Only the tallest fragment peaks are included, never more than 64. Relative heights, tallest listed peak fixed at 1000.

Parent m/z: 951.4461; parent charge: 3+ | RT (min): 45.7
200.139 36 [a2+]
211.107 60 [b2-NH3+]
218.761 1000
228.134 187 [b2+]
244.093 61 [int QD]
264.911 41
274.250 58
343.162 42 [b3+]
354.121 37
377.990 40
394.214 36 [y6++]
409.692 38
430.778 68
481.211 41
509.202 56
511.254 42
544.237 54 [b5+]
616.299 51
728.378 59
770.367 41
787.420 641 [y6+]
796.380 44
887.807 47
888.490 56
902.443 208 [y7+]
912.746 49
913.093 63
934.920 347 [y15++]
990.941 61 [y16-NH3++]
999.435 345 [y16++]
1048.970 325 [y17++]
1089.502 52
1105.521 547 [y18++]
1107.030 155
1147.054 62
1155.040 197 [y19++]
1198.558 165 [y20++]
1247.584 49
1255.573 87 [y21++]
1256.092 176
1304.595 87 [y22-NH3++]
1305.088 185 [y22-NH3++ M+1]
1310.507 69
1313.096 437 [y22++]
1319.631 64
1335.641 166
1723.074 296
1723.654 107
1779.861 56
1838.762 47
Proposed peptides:
#1 VQDNSVLVEGNHEEREDDH(cam)GFITR - 35%
#2 something unlisted - 65%

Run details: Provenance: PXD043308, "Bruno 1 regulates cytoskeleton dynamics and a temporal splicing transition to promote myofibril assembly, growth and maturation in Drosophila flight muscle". This sample is of Drosophila melanogaster origin. Recorded for this sample: material: flight muscle. Digest: trypsin. Precursors were fragmented using HCD; instrument: Q Exactive HF.